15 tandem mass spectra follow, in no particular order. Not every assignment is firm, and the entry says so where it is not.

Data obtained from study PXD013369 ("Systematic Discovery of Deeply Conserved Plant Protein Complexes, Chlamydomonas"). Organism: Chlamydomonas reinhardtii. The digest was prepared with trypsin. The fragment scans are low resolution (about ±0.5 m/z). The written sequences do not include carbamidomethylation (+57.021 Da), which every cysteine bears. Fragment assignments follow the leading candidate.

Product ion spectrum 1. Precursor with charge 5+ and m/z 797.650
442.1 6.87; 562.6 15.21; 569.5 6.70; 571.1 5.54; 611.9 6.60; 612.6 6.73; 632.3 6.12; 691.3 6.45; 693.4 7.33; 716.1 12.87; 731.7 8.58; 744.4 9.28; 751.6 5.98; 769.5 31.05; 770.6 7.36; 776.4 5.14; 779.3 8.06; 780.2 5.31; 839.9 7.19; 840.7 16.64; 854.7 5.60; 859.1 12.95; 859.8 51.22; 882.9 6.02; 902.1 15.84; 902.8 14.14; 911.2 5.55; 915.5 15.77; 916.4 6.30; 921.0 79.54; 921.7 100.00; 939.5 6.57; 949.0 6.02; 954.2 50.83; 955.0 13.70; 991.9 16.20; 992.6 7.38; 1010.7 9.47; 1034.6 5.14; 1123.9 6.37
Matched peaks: 939.5 (y8+); 731.7 (y20+++); 859.1 (y24+++); 902.1 (y25+++); 921.0 (y26+++); 991.9 (y28+++); 569.5 (b5+); 769.5 (b7+); 1010.7 (b9+); 1123.9 (b10+); 562.6 (b10++); 751.6 (b7-H2O+); 992.6 (b9-H2O+); 770.6 (b7+ 13C)
Possible sequences:
  TQLLLTVLQLVGQGNVLDRPNPGIAPVHVSYDNTLVK with an M+2 precursor	85%
  something unlisted	15%

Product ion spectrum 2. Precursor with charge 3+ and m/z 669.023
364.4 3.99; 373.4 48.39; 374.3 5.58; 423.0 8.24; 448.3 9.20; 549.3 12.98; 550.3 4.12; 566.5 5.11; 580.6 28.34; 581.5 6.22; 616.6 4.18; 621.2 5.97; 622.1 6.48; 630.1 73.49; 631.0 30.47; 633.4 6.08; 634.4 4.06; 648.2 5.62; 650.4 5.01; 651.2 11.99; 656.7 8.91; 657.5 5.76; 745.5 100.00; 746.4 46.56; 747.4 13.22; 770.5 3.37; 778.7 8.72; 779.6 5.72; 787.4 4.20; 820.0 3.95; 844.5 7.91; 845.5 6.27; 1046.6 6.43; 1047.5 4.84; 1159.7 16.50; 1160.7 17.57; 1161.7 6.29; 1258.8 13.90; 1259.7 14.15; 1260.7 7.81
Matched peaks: 448.3 (y4+); 549.3 (y5+); 648.2 (y6+); 745.5 (y7+); 373.4 (y7++); 423.0 (y8++); 787.4 (b7+); 1046.6 (b10+); 1159.7 (b11+); 580.6 (b11++); 1258.8 (b12+); 630.1 (b12++); 778.7 (b15++); 656.7 (y13-H2O++); 550.3 (y5+ 13C); 746.4 (y7+ 13C); 1047.5 (b10+ 13C)
Possible sequences:
  TTLMNLLSGDIVPVTGESR with an M+2 precursor	90%

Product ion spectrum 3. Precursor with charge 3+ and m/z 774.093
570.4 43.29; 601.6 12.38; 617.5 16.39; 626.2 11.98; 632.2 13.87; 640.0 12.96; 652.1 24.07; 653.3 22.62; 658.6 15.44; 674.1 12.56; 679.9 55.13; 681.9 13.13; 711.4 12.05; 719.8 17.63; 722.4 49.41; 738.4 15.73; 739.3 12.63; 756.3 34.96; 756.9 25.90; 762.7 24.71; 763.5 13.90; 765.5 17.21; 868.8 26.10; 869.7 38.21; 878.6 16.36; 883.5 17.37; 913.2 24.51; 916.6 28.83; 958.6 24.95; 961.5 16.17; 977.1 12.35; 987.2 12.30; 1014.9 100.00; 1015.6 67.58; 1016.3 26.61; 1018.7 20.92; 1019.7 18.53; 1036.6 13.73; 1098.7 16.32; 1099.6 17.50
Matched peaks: 626.2 (y6+); 1098.7 (y10+); 1014.9 (y20++); 1036.6 (b10+)
Possible sequences:
  YKGFSPGVVTGKPVYLHGSLGR with an M+1 precursor	75%
  something unlisted	25%

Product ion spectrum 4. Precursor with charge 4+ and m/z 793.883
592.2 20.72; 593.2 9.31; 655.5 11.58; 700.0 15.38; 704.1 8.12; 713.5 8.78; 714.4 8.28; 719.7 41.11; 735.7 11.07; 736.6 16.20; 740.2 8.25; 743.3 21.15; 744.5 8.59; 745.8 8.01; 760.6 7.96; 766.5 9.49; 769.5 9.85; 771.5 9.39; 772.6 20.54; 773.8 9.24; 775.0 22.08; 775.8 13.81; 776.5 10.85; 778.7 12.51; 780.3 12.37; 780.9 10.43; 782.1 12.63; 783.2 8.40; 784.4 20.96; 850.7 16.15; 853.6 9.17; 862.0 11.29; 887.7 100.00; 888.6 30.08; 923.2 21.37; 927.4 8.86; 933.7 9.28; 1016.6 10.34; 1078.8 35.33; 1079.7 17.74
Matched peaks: 887.7 (y18++); 923.2 (y19++); 1078.8 (y22++); 719.7 (y22+++); 1016.6 (b11+); 760.6 (y7-NH3+); 927.4 (b10-H2O+ or y29-H2O+++)
Possible sequences:
  ESSASQGAQVAPTLAPAPGQGAGHHSHGHSPSR with an M+1 precursor	60%
  something unlisted	40%

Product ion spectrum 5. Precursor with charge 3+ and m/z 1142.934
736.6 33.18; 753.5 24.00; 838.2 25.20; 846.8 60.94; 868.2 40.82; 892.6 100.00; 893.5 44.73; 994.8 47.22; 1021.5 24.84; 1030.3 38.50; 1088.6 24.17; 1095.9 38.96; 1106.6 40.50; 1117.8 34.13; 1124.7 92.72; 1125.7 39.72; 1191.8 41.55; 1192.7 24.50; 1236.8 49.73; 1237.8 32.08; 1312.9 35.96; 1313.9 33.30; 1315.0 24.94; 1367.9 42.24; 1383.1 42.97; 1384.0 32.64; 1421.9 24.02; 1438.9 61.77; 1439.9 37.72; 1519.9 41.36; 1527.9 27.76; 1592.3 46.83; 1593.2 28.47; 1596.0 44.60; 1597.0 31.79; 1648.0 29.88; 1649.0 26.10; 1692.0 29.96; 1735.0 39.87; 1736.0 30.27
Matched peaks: 753.5 (y7+); 1236.8 (y12+); 1367.9 (y13+); 1438.9 (y14+); 1692.0 (y17+); 846.8 (y17++); 1527.9 (b31++); 1592.3 (b32++); 1021.5 (b21-H2O++ or y10-NH3+); 1421.9 (b14+ or b29++); 1237.8 (y12+ 13C); 1439.9 (y14+ 13C)
Possible sequences:
  HAGAQLTN[+0.9840]VSLVQTVQSPGVAMTPGPMPAVLEPK	40%
  HAGAQLTNVSLVQTVQ[+0.9840]SPGVAMTPGPMPAVLEPK	15%
  HAGAQ[+0.9840]LTNVSLVQTVQSPGVAMTPGPMPAVLEPK	15%
  HAGAQLTNVSLVQ[+0.9840]TVQSPGVAMTPGPMPAVLEPK	10%
  something unlisted	20%

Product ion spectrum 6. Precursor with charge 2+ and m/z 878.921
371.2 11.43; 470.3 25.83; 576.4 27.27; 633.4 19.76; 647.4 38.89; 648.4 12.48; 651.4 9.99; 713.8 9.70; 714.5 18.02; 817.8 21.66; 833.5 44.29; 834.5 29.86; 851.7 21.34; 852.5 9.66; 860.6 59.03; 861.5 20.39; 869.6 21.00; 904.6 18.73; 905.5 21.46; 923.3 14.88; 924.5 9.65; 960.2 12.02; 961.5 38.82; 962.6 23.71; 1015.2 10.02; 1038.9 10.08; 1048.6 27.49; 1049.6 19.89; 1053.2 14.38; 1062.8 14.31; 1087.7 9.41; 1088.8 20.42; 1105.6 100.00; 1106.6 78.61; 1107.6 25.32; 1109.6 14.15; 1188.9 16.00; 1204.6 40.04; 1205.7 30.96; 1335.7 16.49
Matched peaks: 576.4 (y5+); 647.4 (y6+); 833.5 (y7+); 904.6 (y8+); 961.5 (y9+); 1048.6 (y10+); 1105.6 (y11+); 1204.6 (y12+); 1335.7 (y13+); 651.4 (b6+); 852.5 (b9+); 1109.6 (b11+); 633.4 (b6-H2O+); 905.5 (b10-H2O+); 869.6 (prec-H2O++); 648.4 (y6+ 13C); 962.6 (y9+ 13C); 1049.6 (y10+ 13C); 1106.6 (y11+ 13C); 1205.7 (y12+ 13C)
Possible sequences:
  YSVAMVGSGAWACAAVR with an M+1 precursor	99%

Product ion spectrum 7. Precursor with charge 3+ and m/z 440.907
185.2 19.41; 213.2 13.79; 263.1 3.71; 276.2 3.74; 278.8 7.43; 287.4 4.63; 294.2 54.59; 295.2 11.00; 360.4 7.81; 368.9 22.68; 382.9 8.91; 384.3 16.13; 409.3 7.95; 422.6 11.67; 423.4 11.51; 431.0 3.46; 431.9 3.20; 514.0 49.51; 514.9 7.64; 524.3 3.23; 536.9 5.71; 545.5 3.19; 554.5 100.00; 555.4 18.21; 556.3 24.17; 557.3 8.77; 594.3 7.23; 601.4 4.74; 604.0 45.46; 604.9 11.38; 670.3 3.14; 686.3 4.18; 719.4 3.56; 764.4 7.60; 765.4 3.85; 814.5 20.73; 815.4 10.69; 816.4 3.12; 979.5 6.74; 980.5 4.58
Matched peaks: 294.2 (y2+); 409.3 (y3+); 556.3 (y4+); 278.8 (y4++); 719.4 (y5+); 360.4 (y5++); 979.5 (y7+); 554.5 (y8++); 604.0 (y9++); 213.2 (b2+); 601.4 (b5+); 764.4 (b6+); 382.9 (b6++); 514.0 (b8++); 276.2 (y2-H2O+); 185.2 (a2+); 557.3 (y4+ 13C); 765.4 (b6+ 13C); 980.5 (y7+ 13C)
Possible sequences:
  LVKPYYFDFK with an M+1 precursor	99%

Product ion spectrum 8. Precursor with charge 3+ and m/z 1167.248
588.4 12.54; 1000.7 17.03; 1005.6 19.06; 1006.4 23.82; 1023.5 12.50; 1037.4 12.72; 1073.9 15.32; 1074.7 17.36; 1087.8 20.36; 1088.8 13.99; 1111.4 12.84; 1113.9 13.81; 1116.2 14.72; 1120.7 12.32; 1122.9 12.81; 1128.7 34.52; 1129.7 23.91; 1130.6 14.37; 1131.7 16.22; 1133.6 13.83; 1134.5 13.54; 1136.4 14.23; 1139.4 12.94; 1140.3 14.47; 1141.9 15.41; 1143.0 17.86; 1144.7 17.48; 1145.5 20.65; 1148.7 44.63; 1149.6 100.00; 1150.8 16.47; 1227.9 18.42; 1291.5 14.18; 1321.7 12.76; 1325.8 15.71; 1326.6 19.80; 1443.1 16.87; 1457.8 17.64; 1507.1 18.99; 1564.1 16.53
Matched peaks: 1000.7 (y8+); 1128.7 (y10+); 1227.9 (y11+); 1326.6 (y12+); 1144.7 (y21++); 1443.1 (b28++); 1507.1 (b29++); 1129.7 (y10+ 13C)
Possible sequences:
  YEGSSLASIFGVSDDFAINQAVVGAWQAQLAQR with an M+1 precursor	55%
  something unlisted	45%

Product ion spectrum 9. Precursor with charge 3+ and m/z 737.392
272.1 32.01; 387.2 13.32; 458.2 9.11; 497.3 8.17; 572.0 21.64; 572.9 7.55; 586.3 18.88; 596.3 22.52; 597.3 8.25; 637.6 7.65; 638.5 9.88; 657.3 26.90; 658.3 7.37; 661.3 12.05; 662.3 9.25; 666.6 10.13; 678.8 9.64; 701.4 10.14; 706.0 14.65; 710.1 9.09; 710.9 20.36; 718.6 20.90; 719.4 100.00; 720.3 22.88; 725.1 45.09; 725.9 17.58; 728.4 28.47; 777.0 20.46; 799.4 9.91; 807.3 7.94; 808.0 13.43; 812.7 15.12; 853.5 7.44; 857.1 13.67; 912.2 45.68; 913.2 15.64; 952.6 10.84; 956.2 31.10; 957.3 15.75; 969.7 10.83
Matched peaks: 272.1 (y2+); 387.2 (y3+); 458.2 (y4+); 586.3 (y5+); 657.3 (y6+); 728.4 (y7+); 799.4 (y8+); 678.8 (y14++); 807.3 (y17++); 857.1 (y18++); 497.3 (b5+); 596.3 (b6+); 853.5 (b9+); 952.6 (b10+); 706.0 (b15++); 777.0 (b17++); 812.7 (b18++); 912.2 (b20++); 969.7 (b21++); 661.3 (b14-H2O++); 597.3 (b6+ 13C); 658.3 (y6+ 13C)
Possible sequences:
  AAIQLVGSLVENSGAAAAQADPR with an M+1 precursor	99%

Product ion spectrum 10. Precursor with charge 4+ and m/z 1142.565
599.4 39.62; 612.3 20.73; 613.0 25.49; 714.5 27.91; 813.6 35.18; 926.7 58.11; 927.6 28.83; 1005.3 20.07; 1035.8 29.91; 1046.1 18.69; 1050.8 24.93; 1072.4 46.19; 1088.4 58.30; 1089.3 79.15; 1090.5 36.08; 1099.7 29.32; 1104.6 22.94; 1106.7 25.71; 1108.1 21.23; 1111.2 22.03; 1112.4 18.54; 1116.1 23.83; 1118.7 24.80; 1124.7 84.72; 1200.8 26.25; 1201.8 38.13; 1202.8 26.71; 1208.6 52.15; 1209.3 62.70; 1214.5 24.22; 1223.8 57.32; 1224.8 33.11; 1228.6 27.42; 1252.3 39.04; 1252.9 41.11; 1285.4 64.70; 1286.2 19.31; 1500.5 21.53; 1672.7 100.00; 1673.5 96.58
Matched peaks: 599.4 (y5+); 714.5 (y6+); 813.6 (y7+); 926.7 (y8+); 1223.8 (y11+); 1099.7 (b10+); 1228.6 (b22++); 1500.5 (b26++); 1672.7 (b29++); 927.6 (y8+ 13C); 1224.8 (y11+ 13C)
Possible sequences:
  LQSVANMLLEDDEQELEGQAELWEEVKSEPTVIVDPVDLR with an M+1 precursor	40%
  LQSVANMLLEDDEQ[+0.9840]ELEGQAELWEEVKSEPTVIVDPVDLR	5%
  LQSVANMLLEDDEQELEGQ[+0.9840]AELWEEVKSEPTVIVDPVDLR	5%
  something unlisted	50%

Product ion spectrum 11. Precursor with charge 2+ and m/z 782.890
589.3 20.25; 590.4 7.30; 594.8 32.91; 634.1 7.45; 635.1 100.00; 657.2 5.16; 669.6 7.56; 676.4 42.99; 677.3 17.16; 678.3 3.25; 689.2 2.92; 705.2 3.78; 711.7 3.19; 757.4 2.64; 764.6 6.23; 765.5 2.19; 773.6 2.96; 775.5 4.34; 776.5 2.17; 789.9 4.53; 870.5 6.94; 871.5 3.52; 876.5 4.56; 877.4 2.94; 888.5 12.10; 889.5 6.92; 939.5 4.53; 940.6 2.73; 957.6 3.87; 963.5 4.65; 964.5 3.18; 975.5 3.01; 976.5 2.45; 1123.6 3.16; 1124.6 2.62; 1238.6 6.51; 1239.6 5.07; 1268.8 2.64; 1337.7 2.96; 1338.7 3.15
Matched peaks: 589.3 (y5+); 676.4 (y6+); 775.5 (y7+); 876.5 (y8+); 963.5 (y9+); 1123.6 (y10+); 1238.6 (y11+); 1337.7 (y12+); 888.5 (b8+); 975.5 (b9+); 757.4 (y7-H2O+); 870.5 (b8-H2O+); 957.6 (b9-H2O+); 590.4 (y5+ 13C); 677.3 (y6+ 13C); 776.5 (y7+ 13C); 871.5 (b8-H2O+ 13C); 877.4 (y8+ 13C); 889.5 (b8+ 13C); 964.5 (y9+ 13C); 1124.6 (y10+ 13C); 1239.6 (y11+ 13C)
Possible sequences:
  ILVDCSTVSPDTTR with an M+1 precursor	99%

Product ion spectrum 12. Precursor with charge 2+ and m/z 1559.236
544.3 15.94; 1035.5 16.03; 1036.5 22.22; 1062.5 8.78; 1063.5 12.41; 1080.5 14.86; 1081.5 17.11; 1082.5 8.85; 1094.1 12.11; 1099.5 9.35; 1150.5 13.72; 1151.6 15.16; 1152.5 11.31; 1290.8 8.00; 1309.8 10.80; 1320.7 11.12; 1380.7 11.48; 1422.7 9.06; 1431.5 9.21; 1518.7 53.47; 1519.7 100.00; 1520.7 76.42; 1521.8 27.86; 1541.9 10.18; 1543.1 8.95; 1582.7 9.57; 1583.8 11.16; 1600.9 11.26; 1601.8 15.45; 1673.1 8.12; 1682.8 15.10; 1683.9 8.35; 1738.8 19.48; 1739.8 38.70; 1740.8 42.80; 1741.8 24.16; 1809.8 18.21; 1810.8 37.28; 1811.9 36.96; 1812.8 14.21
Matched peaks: 544.3 (y4+); 1035.5 (y8+); 1150.5 (y9+); 1320.7 (y11+); 1518.7 (y13+); 1738.8 (y15+); 1809.8 (y16+); 1080.5 (b10-H2O+); 1290.8 (b12-H2O+)
Possible sequences:
  CPGFLTYGTTPIAGYPTGIDATTW[+31.9898]PNWK	35%
  something unlisted	65%

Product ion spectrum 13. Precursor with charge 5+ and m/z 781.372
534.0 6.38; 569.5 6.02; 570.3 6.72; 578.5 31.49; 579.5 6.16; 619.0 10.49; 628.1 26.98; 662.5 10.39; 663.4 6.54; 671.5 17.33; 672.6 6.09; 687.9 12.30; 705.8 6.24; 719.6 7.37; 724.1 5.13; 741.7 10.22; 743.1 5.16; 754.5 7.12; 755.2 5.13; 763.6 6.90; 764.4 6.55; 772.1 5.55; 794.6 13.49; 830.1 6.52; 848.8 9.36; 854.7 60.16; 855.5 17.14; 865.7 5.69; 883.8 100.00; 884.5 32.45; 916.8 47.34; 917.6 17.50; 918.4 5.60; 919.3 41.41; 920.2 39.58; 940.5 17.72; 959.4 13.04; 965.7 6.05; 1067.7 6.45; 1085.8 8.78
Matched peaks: 794.6 (y16++); 865.7 (y18++); 965.7 (y20++); 854.7 (y25+++); 883.8 (y26+++); 916.8 (y27+++); 959.4 (y29+++); 940.5 (b8+); 578.5 (b11++); 628.1 (b12++); 671.5 (b13++)
Possible sequences:
  WLHFTPSASGAVSWNETTAEAAGAADDSSHSTVSKPTK with an M+1 precursor	90%

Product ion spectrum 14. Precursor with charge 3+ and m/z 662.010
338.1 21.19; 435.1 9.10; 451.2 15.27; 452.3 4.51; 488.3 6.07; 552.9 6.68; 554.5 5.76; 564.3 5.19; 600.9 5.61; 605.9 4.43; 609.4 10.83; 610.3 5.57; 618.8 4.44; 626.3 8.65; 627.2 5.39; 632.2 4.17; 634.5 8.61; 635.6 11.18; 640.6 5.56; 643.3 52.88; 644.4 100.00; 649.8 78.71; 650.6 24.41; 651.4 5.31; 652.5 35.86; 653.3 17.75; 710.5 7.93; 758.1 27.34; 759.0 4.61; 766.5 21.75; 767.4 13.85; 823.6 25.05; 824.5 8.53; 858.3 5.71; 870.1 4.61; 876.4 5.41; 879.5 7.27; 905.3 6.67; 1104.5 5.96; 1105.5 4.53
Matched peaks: 338.1 (y2+); 451.2 (y3+); 564.3 (y4+); 766.5 (y6+); 879.5 (y7+); 554.5 (y9++); 870.1 (y15++); 876.4 (b8+); 488.3 (b9++); 1104.5 (b10+); 552.9 (b10++); 609.4 (b11++); 823.6 (b15++); 858.3 (b8-H2O+); 758.1 (b14-H2O++); 452.3 (y3+ 13C); 767.4 (y6+ 13C); 1105.5 (b10+ 13C)
Possible sequences:
  MINTSESIVELDSILYR with an M+1 precursor	90%

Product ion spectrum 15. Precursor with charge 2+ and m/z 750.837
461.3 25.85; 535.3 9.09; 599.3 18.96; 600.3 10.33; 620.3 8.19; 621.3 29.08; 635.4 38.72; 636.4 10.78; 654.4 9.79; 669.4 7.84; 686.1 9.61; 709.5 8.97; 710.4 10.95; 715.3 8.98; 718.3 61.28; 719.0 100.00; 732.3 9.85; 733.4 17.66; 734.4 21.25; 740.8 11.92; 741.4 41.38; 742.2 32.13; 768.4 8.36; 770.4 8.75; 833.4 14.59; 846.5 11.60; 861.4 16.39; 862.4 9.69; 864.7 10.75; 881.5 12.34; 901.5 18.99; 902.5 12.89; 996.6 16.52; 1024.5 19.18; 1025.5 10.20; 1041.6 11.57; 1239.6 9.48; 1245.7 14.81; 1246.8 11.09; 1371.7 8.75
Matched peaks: 599.3 (y4+); 861.4 (y6+); 1024.5 (y7+); 1371.7 (y10+); 901.5 (b7+); 621.3 (b5-H2O+); 768.4 (b6-H2O+); 741.4 (prec-H2O++); 862.4 (y6+ 13C); 902.5 (b7+ 13C); 1025.5 (y7+ 13C)
Possible sequences:
  KAEFYFDYNM[+15.9949]R with an M+1 precursor	65%
  something unlisted	35%